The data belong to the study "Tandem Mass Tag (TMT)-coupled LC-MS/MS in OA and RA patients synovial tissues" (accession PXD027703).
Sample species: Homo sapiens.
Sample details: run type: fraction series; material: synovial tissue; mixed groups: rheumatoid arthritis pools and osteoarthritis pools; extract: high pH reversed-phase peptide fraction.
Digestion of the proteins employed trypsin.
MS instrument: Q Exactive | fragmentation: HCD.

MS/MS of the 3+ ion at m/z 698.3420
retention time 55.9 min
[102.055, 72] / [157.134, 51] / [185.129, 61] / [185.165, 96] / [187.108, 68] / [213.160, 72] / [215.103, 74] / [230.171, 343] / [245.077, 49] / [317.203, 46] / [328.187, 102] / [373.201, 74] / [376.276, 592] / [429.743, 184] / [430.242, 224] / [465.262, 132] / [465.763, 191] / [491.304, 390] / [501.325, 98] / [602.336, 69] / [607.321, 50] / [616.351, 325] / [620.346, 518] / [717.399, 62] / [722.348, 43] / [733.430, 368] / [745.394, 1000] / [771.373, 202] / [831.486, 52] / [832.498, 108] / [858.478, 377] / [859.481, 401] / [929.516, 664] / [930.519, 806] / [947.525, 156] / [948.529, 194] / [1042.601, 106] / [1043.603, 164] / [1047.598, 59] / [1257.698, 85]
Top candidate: (tmt)-EAPEDIQDLMDIFGDR
Conf.: 0.90
Elemental formula: C87[13C]4H142N21[15N]O32S
Mass error: +2.7 ppm
From protein: GTPase IMAP family member 4 (GIMAP4, Q9NUV9)
Taxon: Homo sapiens
Measured neutral mass: 2092.004 Da
Ions assigned:
230.17,tag ion
430.24,b2
771.37,b5
102.06,immonium E
607.32,y5
722.35,y6